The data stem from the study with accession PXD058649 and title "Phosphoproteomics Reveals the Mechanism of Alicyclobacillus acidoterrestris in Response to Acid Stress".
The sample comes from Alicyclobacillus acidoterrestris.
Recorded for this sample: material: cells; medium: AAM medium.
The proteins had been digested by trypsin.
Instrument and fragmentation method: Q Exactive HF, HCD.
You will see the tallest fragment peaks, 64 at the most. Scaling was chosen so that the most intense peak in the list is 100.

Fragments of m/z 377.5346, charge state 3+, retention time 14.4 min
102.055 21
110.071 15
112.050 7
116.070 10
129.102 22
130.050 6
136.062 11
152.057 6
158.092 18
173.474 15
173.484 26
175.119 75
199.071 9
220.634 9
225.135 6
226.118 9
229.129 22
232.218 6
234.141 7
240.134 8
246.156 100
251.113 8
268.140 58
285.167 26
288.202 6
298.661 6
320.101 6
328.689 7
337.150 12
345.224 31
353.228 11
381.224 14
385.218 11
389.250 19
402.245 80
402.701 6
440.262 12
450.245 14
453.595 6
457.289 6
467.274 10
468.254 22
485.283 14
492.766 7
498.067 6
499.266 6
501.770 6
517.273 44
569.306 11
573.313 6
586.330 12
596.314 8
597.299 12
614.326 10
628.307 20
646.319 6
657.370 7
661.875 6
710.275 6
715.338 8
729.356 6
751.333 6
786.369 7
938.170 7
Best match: QRISEDGVAR
How sure: near certain
Competing matches: none
Modifications: none | Molecular formula: C45H79N17O17 | Calculated monoisotopic mass: 1129.5840 Da | Precursor mass error: -1.8 ppm | Explained intensity: 67% | Bonds covered: 8 of 9 | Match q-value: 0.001 | Precursor neutral mass: 1129.582 Da
Assigned peaks:
  175.119 y1
  246.156 y2
  345.224 y3
  402.245 y4
  517.273 y5
  646.319 y6
  501.770 y9^2+
  285.167 b2
  485.283 b4
  614.326 b5
  729.356 b6
  786.369 b7
  158.092 y1-NH3
  229.129 y2-NH3
  385.218 y4-NH3
  499.266 y5-H2O
  628.307 y6-H2O
  715.338 y7-H2O
  492.766 y9-H2O^2+
  268.140 b2-NH3
  381.224 b3-NH3
  467.274 b4-H2O
  468.254 b4-NH3
  234.141 b4-H2O^2+
  596.314 b5-H2O
  597.299 b5-NH3
  298.661 b5-H2O^2+
  457.289 a4
  586.330 a5
  102.055 imm. E